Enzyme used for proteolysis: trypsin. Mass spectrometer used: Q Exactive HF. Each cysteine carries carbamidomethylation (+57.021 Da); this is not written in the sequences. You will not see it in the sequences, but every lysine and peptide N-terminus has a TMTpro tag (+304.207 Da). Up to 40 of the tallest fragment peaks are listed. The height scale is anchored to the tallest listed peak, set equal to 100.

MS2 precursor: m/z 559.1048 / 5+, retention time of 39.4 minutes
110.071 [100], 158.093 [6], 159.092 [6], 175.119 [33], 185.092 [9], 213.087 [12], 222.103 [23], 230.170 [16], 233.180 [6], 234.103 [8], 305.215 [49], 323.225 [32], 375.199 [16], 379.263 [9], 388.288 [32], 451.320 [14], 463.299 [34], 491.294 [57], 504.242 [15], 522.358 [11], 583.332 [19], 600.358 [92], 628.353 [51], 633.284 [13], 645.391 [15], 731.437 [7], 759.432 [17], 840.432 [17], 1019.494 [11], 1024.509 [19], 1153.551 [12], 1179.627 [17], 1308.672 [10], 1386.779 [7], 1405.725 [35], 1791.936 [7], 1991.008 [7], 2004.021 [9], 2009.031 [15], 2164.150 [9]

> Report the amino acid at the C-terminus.
Arginine [R].

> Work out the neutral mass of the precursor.
Taking the proton mass 1.00728 off the m/z and then multiplying by 5 gives 2790.488 Da.

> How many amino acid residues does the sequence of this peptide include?
Residues: 15.

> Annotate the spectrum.
175.12: y1+ | 375.20: y3+ | 504.24: y4+ | 633.28: y5+ | 1179.63: y7+ | 1308.67: y8+ | 1405.73: y9+ | 2164.15: y13+ | 491.29: b1+ | 628.35: b2+ | 840.43: b4+ | 1386.78: b6+ | 158.09: y1-NH3+ | 463.30: a1+ | 600.36: a2+ | 185.09: internal PD-CO | 213.09: internal PD | 645.39: internal PDK | 759.43: internal PDKN | 110.07: imm H | 159.09: imm W | 305.22: tag ion

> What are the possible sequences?
1. WHPDKNPENKEEAER (99%)

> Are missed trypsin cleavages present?
Cleavage was missed after K5 and K10, for a total of 2.

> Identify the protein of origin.
DnaJ homolog subfamily B member 6 (Dnajb6, Q6AYU3), residues 30 to 44 (shared; other genes: 3).